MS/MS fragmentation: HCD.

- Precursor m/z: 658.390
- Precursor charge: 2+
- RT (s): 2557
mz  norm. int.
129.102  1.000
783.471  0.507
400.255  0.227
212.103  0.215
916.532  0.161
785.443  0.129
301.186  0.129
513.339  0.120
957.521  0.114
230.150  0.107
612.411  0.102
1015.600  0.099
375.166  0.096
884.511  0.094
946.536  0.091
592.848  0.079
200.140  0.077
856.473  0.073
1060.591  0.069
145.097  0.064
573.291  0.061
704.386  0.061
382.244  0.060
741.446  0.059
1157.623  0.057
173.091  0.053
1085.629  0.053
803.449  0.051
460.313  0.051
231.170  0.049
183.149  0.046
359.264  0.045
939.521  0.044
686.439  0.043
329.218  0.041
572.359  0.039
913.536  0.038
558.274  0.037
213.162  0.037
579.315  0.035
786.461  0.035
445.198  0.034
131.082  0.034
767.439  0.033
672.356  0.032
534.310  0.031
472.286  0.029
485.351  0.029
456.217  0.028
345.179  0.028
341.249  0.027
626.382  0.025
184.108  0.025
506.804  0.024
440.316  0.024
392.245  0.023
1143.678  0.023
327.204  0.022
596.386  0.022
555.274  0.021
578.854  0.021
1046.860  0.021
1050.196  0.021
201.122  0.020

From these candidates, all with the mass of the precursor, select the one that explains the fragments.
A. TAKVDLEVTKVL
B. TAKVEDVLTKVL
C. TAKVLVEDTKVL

C: TAKVLVEDTKVL.

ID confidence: good, 90%
Peak annotations: a2 (145.097), b2 (173.091), y2 (231.170), b3 (301.186), internal TKV (329.218), y3 (359.264), b4-H2O (382.244), b4 (400.255), y4 (460.313), b5 (513.339), b10-H2O^2 (534.310), b11^2 (592.848), b6 (612.411), y6 (704.386), b7 (741.446), y7-H2O (785.443), y7 (803.449), b8 (856.473), y8 (916.532), b9-H2O (939.521), b9 (957.521), y9 (1015.600), b10 (1085.629)